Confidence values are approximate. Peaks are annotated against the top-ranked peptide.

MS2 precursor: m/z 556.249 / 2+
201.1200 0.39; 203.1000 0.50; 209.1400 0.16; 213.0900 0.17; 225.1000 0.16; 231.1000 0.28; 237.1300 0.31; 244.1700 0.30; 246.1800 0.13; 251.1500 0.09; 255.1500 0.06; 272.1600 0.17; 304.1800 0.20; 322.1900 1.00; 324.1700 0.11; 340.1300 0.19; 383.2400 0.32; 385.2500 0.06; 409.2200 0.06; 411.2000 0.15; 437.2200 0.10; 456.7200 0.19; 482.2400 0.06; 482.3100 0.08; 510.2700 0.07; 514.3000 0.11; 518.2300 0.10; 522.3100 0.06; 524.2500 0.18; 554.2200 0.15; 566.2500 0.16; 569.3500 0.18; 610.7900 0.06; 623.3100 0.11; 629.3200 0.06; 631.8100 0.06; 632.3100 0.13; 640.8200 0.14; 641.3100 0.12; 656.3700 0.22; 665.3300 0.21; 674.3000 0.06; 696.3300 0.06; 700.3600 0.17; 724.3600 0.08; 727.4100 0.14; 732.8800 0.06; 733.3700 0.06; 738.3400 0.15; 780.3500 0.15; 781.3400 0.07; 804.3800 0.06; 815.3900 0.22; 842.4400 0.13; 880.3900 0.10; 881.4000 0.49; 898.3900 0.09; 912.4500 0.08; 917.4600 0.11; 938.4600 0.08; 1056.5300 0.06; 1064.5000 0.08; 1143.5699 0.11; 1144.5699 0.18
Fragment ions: a2 (203.1000) | b2-H2O (213.0900) | b2 (231.1000) | y2-H2O (304.1800) | y2 (322.1900) | y3 (437.2200) | y4 (566.2500) | y5 (665.3300) | y6 (780.3500) | y7 (881.4000)
Top hit: TETDVEDFR
Est. probability: 99%
PTMs: none
Theoretical neutral mass: 1110.4829 Da
Bonds covered: 6 of 8
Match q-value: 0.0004
Residues the ladder does not order: T1-E2, F8-R9

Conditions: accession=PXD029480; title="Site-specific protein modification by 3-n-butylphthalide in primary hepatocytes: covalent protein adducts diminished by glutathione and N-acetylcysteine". The analysed material came from Rattus norvegicus. Digested with trypsin. The instrument used was Q Exactive HF-X.